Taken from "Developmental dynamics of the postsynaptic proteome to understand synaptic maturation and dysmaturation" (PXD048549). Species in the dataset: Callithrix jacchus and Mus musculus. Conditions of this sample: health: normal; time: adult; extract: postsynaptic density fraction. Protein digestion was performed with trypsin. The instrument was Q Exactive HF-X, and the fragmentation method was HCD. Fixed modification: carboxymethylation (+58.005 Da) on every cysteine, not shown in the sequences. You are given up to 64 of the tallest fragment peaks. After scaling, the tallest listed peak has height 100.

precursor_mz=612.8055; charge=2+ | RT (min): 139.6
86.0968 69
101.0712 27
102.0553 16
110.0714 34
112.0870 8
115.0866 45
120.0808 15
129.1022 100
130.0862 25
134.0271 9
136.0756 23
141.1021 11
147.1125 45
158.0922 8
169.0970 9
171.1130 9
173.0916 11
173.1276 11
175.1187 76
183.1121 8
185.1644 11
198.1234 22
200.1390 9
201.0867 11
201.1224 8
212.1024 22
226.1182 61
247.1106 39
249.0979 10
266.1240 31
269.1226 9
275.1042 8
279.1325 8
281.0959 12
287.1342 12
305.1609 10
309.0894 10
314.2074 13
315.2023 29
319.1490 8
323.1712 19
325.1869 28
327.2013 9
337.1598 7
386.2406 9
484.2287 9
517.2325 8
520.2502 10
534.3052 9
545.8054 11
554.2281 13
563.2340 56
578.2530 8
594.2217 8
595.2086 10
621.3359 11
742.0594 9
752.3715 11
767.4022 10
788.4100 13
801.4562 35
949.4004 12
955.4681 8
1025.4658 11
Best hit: KAVSDMLTACK - 0.90
Formula: C50H89N13O18S2; Theoretical neutral mass: 1223.5890 Da; Precursor mass error: +6.1 ppm; Intensity explained: 22%; Cleavages seen: 3 of 10; From protein: Talin 2 (TLN2, A0A8I4A148); Taxon: Callithrix jacchus; Observed mass: 1223.596 Da; Order taken from the database: K1-A2, V3-S4, D5-C10
Peak annotations: 86.10 is Imm-L/I | 129.10 is y1-H2O+ | 130.09 is y1-NH3+ | 147.11 is y1+ | 183.11 is b2-NH3+ | 200.14 is b2+ | 386.24 is b4+ | 1025.47 is y9+